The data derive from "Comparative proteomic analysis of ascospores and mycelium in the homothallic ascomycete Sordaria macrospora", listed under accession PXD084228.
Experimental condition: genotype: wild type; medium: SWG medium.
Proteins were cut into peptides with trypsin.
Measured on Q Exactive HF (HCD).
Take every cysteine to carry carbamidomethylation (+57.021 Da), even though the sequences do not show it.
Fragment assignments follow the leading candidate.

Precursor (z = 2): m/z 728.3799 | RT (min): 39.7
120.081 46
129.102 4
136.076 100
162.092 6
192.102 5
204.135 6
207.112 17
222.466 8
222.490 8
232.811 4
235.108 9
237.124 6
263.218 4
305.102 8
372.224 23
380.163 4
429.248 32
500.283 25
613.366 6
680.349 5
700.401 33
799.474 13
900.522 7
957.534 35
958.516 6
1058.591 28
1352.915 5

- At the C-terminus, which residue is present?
  Lysine (K)

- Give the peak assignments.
  204.135 y2 +GK; 372.224 y4 +PA; 429.248 y5 +G; 500.283 y6 +A; 613.366 y7 +L; 700.401 y8 +S; 799.474 y9 +V; 900.522 y10 +T; 957.534 y11 +G; 1058.591 y12 +T; 235.108 b2 +FS; 129.102 y1-H2O; 380.163 b3-H2O; 207.112 a2; 120.081 imm. F; 136.076 imm. Y

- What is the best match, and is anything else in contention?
  FSYTGTVSLAGPAGK (0.99)

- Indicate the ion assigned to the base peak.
  The ion imm. Y gives the peak at m/z 136.076; it corresponds to the immonium ion of tyrosine.